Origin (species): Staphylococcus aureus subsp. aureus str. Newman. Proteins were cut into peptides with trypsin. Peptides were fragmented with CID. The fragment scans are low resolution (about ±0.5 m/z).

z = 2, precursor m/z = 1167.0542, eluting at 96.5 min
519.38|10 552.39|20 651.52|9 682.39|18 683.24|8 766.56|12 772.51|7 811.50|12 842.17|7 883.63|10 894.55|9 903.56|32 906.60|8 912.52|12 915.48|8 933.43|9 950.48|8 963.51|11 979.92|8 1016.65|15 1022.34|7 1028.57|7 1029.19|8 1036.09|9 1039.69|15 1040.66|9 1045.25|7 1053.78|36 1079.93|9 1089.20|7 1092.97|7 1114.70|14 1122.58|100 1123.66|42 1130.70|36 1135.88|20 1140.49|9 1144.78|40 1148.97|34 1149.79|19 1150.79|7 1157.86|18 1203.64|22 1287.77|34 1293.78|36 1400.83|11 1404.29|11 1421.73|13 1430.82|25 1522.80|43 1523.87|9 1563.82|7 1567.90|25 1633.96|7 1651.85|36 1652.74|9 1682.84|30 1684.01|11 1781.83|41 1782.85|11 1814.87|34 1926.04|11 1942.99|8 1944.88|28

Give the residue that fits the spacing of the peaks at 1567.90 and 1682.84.
Delta = 114.94; match: aspartate (D) (residue mass 115.03).

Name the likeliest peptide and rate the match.
  (+57.02)-VAYQYETQYNLHDVYEKL (strong, 85%)

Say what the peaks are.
[(552.39, "y4"), (651.52, "y5"), (766.56, "y6"), (903.56, "y7"), (1016.65, "y8"), (1130.70, "y9"), (1293.78, "y10"), (1421.73, "y11"), (1522.80, "y12"), (1651.85, "y13"), (1814.87, "y14"), (1942.99, "y15"), (1053.78, "y16^2+"), (1089.20, "y17^2+"), (519.38, "b4"), (682.39, "b5"), (811.50, "b6"), (912.52, "b7"), (1203.64, "b9"), (1430.82, "b11"), (1567.90, "b12"), (1682.84, "b13"), (842.17, "b13^2+"), (1781.83, "b14"), (1944.88, "b15"), (1633.96, "y13-H2O"), (1926.04, "y15-NH3"), (894.55, "b7-H2O"), (1028.57, "b16-H2O^2+"), (683.24, "b5 isotope"), (1523.87, "y12 isotope"), (1652.74, "y13 isotope"), (1684.01, "b13 isotope"), (1782.85, "b14 isotope")]

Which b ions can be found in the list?
b4, b5, b6, b7, b9, b11, b12, b13, b14 and b15.

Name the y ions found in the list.
y4, y5, y6, y7, y8, y9, y10, y11, y12, y13, y14, y15, y16 and y17.

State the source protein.
Glutamyl-tRNA(Gln) amidotransferase subunit A (gatA, A6QIC8), residues 468 to 485.